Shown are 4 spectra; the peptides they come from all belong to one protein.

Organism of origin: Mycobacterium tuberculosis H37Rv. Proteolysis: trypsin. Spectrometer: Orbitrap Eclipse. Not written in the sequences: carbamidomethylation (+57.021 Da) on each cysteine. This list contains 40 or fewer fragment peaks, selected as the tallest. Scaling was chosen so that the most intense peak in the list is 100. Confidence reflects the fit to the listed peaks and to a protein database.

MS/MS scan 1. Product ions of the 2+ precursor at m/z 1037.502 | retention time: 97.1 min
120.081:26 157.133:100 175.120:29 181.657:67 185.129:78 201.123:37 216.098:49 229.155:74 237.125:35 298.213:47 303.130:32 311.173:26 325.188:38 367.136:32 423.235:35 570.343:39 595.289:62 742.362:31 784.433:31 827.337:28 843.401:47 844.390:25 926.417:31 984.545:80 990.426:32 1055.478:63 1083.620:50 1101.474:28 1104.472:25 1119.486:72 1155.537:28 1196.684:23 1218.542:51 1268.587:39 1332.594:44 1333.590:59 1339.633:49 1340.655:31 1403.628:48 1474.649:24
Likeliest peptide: ALLSQSAANVEM(+15.99)TFGDGHPI [near certain]
What each peak is: 120.081 Imm-F | 157.133 a2 | 185.129 b2 | 201.123 internal LS | 216.098 internal SQ | 229.155 y2 | 298.213 b3 | 303.130 internal SQS | 367.136 internal GDGH | 423.235 y4 | 595.289 y6 | 742.362 y7 | 843.401 y8 | 990.426 y9 | 1055.478 y10-64 | 1101.474 y10-18 | 1119.486 y10 | 1218.542 y11 | 1268.587 y12-64 | 1332.594 y12 | 1333.590 y12 13C | 1339.633 y13-64 | 1403.628 y13 | 1474.649 y14

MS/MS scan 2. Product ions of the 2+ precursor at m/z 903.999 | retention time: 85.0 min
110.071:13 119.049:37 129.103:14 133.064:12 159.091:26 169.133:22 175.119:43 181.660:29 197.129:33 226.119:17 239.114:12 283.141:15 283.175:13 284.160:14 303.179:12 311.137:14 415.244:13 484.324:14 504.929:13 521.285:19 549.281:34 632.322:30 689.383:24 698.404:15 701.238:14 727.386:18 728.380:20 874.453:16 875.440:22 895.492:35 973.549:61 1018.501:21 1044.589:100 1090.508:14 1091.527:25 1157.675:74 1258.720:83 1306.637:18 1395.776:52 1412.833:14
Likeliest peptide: PVSQHTIAGTVLTMPVR [near certain]
What each peak is: 110.071 Imm-H | 169.133 a2 | 175.119 y1 | 197.129 b2 | 239.114 internal HT | 284.160 b3 | 521.285 a5 | 549.281 b5 | 632.322 b6-18 | 689.383 y13-18(2+) | 698.404 y13(2+) | 874.453 b9-17 | 895.492 precursor-17(2+) | 973.549 y9 | 1044.589 y10 | 1157.675 y11 | 1258.720 y12 | 1395.776 y13

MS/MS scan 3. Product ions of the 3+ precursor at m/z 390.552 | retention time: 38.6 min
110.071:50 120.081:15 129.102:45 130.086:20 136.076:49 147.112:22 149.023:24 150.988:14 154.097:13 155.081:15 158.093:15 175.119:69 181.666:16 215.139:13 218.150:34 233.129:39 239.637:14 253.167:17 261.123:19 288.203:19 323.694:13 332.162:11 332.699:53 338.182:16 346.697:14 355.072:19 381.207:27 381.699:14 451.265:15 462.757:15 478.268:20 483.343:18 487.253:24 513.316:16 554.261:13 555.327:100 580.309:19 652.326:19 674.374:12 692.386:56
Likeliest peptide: LRLGDHPYAK [near certain]
What each peak is: 110.071 Imm-H | 129.102 y1-18 | 130.086 y1-17 | 136.076 Imm-Y | 147.112 y1 | 218.150 y2 | 233.129 internal PY-28 | 239.637 y4(2+) | 253.167 b2-17 | 261.123 internal PY | 332.162 internal PYA | 338.182 b6-17(2+) | 346.697 b6(2+) | 478.268 y4 | 555.327 b5 | 674.374 b6-18 | 692.386 b6

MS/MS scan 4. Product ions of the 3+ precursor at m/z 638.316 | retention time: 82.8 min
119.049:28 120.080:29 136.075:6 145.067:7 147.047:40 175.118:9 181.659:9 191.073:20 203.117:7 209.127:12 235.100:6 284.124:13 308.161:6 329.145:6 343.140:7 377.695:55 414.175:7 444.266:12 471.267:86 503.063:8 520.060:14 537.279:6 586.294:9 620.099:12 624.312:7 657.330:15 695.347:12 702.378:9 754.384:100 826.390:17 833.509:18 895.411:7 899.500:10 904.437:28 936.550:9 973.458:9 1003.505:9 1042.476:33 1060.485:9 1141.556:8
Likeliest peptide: TANLHSAMFSVPADPAQR [near certain]
What each peak is: 120.080 Imm-F | 175.118 y1 | 284.124 internal PAD | 377.695 y7(2+) | 471.267 y4 | 537.279 b5 | 586.294 y5 | 624.312 b6 | 657.330 y6 | 695.347 b7 | 754.384 y7 | 826.390 b8 | 973.458 b9 | 1042.476 b10-18 | 1060.485 b10 | 1141.556 b11-18

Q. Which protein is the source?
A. Acetoacetate decarboxylase (Rv3519, O53564).

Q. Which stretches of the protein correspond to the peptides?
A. PVSQHTIAGTVLTMPVR (2-18), TANLHSAMFSVPADPAQR (21-38), LRLGDHPYAK (197-206), ALLSQSAANVEMTFGDGHPI (217-236).

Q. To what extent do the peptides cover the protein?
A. Residue count: 65 covered of 236 total (28%).